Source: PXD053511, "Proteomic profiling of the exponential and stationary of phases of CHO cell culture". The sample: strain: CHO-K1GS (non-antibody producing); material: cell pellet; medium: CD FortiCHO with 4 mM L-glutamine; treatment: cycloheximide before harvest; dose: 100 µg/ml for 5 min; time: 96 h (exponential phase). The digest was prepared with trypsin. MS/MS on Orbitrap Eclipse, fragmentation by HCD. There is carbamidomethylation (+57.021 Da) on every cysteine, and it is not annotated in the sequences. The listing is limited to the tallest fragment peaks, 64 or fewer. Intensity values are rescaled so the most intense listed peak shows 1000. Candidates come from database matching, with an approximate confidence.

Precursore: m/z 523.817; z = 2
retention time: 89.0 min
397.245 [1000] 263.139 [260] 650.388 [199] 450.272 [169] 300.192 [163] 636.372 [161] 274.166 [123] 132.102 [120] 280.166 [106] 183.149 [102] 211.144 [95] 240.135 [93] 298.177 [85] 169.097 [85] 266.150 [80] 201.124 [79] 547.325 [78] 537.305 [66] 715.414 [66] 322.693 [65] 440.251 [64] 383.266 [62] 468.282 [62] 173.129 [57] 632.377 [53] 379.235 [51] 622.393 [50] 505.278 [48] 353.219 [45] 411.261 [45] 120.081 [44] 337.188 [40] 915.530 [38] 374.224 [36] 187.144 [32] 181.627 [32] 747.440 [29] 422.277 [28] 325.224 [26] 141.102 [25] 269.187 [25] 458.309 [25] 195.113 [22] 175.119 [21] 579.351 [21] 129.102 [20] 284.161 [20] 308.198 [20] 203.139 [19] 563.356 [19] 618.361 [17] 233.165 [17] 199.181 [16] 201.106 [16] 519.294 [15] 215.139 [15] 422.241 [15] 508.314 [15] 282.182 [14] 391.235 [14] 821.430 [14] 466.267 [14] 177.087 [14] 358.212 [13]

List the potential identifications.
LSPLPAAPPAL
Reliability: very strong, 99%

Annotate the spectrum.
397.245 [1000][y4+] 263.139 [260][unknown] 650.388 [199][b7+] 450.272 [169][int. PLPAA] 300.192 [163][y3+] 636.372 [161][y7+] 274.166 [123][unknown] 132.102 [120][y1+] 280.166 [106][b3-H2O+] 183.149 [102][int. PL-CO] 211.144 [95][int. PL] 240.135 [93][int. PAA] 298.177 [85][b3+] 169.097 [85][int. PA] 266.150 [80][int. APP] 201.124 [79][b2+] 547.325 [78][int. PLPAAP] 537.305 [66][unknown] 715.414 [66][unknown] 322.693 [65][unknown] 440.251 [64][unknown] 383.266 [62][a4+] 468.282 [62][y5+] 173.129 [57][a2+] 632.377 [53][b7-H2O+] 379.235 [51][y4-H2O+] 622.393 [50][a7+] 505.278 [48][int. PAAPPA] 353.219 [45][int. LPAA] 411.261 [45][b4+] 120.081 [44][unknown] 337.188 [40][int. PAAP] 915.530 [38][b10+] 374.224 [36][unknown] 187.144 [32][unknown] 181.627 [32][unknown] 747.440 [29][b8+] 422.277 [28][unknown] 325.224 [26][unknown] 141.102 [25][int. PA-CO] 269.187 [25][unknown] 458.309 [25][unknown] 195.113 [22][int. PP] 175.119 [21][unknown] 579.351 [21][b6+] 129.102 [20][unknown] 284.161 [20][unknown] 308.198 [20][int. PLP] 203.139 [19][y2+] 563.356 [19][unknown] 618.361 [17][unknown] 233.165 [17][unknown] 199.181 [16][unknown] 201.106 [16][unknown] 519.294 [15][unknown] 215.139 [15][unknown] 422.241 [15][unknown] 508.314 [15][b5+] 282.182 [14][y3-H2O+] 391.235 [14][unknown] 821.430 [14][unknown] 466.267 [14][unknown] 177.087 [14][unknown] 358.212 [13][unknown]